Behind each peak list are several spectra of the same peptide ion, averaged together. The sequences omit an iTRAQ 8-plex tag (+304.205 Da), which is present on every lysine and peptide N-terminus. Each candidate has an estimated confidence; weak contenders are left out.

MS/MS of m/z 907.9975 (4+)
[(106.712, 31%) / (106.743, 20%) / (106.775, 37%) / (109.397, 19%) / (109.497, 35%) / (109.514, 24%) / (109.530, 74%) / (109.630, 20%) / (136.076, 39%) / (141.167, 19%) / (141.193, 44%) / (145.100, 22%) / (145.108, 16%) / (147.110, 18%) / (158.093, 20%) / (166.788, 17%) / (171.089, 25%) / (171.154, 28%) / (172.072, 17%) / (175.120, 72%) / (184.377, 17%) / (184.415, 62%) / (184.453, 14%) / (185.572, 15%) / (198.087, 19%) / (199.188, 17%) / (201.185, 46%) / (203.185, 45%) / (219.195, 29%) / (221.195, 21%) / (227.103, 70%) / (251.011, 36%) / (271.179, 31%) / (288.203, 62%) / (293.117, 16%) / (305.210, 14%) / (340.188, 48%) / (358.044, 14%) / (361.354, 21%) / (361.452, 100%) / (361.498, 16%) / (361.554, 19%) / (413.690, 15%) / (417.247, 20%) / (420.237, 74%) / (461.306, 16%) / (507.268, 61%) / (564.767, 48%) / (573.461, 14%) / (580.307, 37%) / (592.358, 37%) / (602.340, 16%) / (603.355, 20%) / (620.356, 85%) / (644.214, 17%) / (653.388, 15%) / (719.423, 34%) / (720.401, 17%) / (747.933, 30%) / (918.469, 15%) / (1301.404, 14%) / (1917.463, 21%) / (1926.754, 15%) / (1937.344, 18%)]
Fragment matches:
- 175.120: y1
- 288.203: y2
- 417.247: y3
- 580.307: y4
- 420.237: b1
- 507.268: b2
- 620.356: b3
- 719.423: b4
- 747.933: b9++
- 158.093: y1-NH3
- 271.179: y2-NH3
- 602.340: b3-H2O
- 592.358: a3
- 340.188: int. PEL
- 136.076: Y immonium
- 305.210: cleaved tag
Suggested sequence: DSLVQSGAKPELIAAFDTNGAELLYEIR (90%)
Modifications: only the fixed ones | Theoretical neutral mass: 3627.9610 Da | Matched intensity: 35% | Bonds covered: 9 of 27 | From protein: Rubisco accumulation factor 1.1, chloroplastic (RAF1.1, Q9LKR8)

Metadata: The biological material was derived from Arabidopsis thaliana. Precursor fragmentation: HCD.